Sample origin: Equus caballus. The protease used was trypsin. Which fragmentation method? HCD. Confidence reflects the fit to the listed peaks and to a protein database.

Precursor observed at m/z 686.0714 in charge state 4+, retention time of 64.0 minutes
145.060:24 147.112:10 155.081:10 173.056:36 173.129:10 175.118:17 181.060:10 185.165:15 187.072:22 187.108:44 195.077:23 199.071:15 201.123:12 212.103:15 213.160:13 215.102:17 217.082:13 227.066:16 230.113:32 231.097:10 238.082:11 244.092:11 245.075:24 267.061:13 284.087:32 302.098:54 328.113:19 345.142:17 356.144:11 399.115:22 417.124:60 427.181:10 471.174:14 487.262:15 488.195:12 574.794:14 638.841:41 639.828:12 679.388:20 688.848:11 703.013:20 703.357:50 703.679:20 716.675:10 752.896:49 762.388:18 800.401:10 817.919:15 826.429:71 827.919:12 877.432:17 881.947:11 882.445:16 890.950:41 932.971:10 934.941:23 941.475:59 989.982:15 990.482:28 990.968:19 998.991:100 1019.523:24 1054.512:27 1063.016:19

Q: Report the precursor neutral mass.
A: Take the m/z, subtract 1.00728, multiply what remains by 4, and you get 2740.256 Da.

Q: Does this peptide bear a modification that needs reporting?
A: No, none to report.

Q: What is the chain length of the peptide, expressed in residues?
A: Peptide length = 24 residues.

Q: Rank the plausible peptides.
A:
* DGEDVTQDTEFVETRPAGDRTFQK (prob. 0.99)

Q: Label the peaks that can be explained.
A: a2 145.060 | y1 147.112 | b2 173.056 | VT-CO internal 173.129 | GE internal 187.072 | DV-CO internal 187.108 | DT-H2O internal 199.071 | VT internal 201.123 | TQ-H2O internal 212.103 | DV internal 215.102 | DT internal 217.082 | ED-H2O internal 227.066 | TQ internal 230.113 | TE internal 231.097 | QD internal 244.092 | ED internal 245.075 | b3-H2O 284.087 | b3 302.098 | TQD internal 345.142 | b4-H2O 399.115 | b4 417.124 | y11²⁺ 638.841 | y5 679.388 | y12²⁺ 703.357 | y13²⁺ 752.896 | y14-NH3²⁺ 817.919 | y14²⁺ 826.429 | y15-H2O²⁺ 881.947 | y15-NH3²⁺ 882.445 | y15²⁺ 890.950 | y16²⁺ 941.475 | y17-H2O²⁺ 989.982 | y17-NH3²⁺ 990.482 | y17²⁺ 998.991 | y9 1019.523 | y18-NH3²⁺ 1054.512 | y18²⁺ 1063.016

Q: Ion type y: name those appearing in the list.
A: y1, y5, y9, y11, y12, y13, y14, y15, y16, y17 and y18.

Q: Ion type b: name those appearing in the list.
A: b2, b3 and b4.

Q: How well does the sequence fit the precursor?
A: Error -0.4 ppm vs. calculated m/z 686.0717.